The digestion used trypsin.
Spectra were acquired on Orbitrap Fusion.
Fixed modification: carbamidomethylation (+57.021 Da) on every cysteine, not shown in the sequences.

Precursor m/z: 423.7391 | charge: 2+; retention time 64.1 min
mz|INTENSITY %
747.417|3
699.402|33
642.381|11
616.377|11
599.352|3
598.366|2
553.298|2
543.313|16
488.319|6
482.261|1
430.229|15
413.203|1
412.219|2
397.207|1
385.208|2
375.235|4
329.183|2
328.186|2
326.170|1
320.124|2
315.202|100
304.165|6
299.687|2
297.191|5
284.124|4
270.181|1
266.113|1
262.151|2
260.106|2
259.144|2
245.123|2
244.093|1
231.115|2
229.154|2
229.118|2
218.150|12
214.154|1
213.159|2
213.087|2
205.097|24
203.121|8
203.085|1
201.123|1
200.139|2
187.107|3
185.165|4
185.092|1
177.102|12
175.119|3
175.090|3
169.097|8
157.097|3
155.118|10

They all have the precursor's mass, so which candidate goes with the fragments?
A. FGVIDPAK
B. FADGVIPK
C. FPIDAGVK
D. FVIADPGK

A, namely FGVIDPAK. Matched fragment ions of the b and y series: 8 for A, 1 for B, 1 for C and 1 for D.

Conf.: confident
Peak labels: 157.097 (GV internal), 169.097 (PA internal), 177.102 (a2), 185.092 (DP-CO internal), 185.165 (VI-CO internal), 200.139 (y2-H2O), 201.123 (y2-NH3), 205.097 (b2), 213.087 (DP internal), 213.159 (VI internal), 218.150 (y2), 229.118 (ID internal), 270.181 (GVI internal), 284.124 (DPA internal), 297.191 (y3-H2O), 304.165 (b3), 315.202 (y3), 326.170 (IDP internal), 328.186 (VID internal), 385.208 (GVID internal), 397.207 (IDPA internal), 412.219 (y4-H2O), 413.203 (y4-NH3), 430.229 (y4), 543.313 (y5), 642.381 (y6), 699.402 (y7)